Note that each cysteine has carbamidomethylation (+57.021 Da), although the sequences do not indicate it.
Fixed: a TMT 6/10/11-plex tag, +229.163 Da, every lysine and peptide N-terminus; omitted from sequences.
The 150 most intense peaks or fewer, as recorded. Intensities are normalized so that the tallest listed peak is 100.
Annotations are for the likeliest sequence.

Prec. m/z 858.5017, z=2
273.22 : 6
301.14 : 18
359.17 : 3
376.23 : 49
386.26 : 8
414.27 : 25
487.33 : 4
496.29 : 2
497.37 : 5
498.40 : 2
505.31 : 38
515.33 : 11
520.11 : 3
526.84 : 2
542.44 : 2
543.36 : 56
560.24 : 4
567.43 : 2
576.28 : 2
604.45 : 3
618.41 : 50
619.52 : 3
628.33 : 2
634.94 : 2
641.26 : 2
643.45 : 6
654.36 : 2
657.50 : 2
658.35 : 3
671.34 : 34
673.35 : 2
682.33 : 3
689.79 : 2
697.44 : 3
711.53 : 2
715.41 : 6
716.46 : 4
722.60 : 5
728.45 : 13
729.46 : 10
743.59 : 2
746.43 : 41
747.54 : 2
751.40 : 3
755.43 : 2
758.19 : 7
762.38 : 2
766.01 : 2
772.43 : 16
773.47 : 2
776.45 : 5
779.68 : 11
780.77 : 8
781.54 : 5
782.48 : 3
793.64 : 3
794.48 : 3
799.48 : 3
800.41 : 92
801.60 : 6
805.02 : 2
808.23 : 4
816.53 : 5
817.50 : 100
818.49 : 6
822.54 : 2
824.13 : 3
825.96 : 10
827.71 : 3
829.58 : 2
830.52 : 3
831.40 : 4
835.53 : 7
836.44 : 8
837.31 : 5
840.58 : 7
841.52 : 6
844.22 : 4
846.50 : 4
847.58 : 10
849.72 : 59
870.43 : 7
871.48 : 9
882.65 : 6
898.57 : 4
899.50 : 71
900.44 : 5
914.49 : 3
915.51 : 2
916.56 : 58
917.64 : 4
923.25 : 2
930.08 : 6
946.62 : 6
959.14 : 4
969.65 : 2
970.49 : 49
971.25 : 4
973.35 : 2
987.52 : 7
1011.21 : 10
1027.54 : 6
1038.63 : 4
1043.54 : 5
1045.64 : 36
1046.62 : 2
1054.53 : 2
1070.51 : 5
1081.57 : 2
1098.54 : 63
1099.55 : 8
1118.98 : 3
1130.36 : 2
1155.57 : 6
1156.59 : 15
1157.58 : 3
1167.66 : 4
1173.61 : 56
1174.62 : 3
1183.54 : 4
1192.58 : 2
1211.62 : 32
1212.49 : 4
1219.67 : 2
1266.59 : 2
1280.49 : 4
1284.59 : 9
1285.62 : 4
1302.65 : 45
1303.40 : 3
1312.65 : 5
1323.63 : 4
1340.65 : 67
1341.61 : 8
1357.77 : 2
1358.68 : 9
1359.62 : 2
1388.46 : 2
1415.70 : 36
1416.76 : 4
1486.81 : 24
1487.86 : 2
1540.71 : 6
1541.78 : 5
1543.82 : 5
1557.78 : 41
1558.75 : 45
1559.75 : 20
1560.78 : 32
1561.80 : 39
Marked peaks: 376.23 y1, 505.31 y2, 618.41 y3, 746.43 y4, 817.50 y5, 916.56 y6, 1045.64 y7, 1173.61 y8, 1302.65 y9, 1415.70 y10, 301.14 b1, 414.27 b2, 543.36 b3, 671.34 b4, 800.41 b5, 899.50 b6, 970.49 b7, 1098.54 b8, 1211.62 b9, 1340.65 b10, 487.33 y2-H2O, 728.45 y4-H2O, 799.48 y5-H2O, 898.57 y6-H2O, 1027.54 y7-H2O, 1156.59 y8-NH3, 1284.59 y9-H2O, 654.36 b4-NH3, 1081.57 b8-NH3, 1323.63 b10-NH3, 273.22 a1, 386.26 a2, 515.33 a3, 772.43 a5, 871.48 a6, 849.72 precursor-H2O++, 619.52 y3 isotope, 747.54 y4 isotope, 801.60 b5 isotope, 818.49 y5 isotope, 900.44 b6 isotope, 917.64 y6 isotope, 1046.62 y7 isotope, 1099.55 b8 isotope, 1157.58 y8-NH3 isotope, 1174.62 y8 isotope, 1212.49 b9 isotope, 1341.61 b10 isotope, 1416.76 y10 isotope
Matches:
  ALEQEVAQLEK (prob. 99%)
Mods: only the fixed ones | Monoisotopic mass: 1714.9871 Da | Mass error: +1.0 ppm | Bonds covered: 10 of 10 | Source protein: Protein Daple (CCDC88C, Q9P219) | Taxon: Homo sapiens | Measured neutral mass: 1714.989 Da | Order taken from the database: none

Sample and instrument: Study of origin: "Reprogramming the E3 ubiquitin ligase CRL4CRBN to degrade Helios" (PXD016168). The specimen is from Homo sapiens. Sample details: run type: fraction series; strain: Jurkat; material: cells; health: T-cell acute lymphoblastic leukemia cell line; time: 4 hours; tmt channels: vehicle (DMSO) x3, ALV1 1 µM, ALV2 1 µM; fraction: 5. The digest was prepared with trypsin. How were the spectra acquired? On Orbitrap Fusion Lumos, using CID. Fragment tolerance: 0.5 m/z.